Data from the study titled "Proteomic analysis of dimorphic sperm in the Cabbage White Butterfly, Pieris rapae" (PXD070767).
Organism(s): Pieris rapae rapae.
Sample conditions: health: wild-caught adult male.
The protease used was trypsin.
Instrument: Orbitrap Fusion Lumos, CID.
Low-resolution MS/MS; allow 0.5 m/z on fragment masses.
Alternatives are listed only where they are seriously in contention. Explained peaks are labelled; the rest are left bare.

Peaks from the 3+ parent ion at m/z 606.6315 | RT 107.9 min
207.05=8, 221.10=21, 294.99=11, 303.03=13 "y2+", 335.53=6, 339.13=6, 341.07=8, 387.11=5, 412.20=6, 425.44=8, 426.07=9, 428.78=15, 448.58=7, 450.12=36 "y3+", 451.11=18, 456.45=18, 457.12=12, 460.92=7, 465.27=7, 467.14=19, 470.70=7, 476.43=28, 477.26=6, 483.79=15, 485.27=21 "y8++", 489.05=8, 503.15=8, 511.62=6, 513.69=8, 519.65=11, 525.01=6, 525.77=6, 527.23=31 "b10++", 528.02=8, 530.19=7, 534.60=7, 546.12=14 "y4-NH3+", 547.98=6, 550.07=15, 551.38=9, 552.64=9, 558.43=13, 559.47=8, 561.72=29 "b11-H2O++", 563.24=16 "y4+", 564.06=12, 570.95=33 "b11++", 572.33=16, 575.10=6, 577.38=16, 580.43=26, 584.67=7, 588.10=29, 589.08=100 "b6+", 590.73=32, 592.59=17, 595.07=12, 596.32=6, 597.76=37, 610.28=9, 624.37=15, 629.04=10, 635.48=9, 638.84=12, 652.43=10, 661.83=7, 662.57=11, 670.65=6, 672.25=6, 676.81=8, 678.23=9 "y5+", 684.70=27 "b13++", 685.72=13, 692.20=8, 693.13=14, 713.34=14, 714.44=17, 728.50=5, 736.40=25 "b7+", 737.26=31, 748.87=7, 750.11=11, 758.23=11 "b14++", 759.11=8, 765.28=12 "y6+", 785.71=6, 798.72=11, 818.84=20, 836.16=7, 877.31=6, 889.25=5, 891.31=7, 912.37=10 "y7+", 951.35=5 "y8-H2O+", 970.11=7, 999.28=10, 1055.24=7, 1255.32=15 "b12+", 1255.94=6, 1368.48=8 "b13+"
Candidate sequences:
#1 TPGDFAFLGFSDIFQR	99%
Modified residues: none; Molecular formula: C86H120N20O24; Calculated monoisotopic mass: 1816.8784 Da; Backbone bonds with an ion: 9 of 15; Measured neutral mass: 1816.873 Da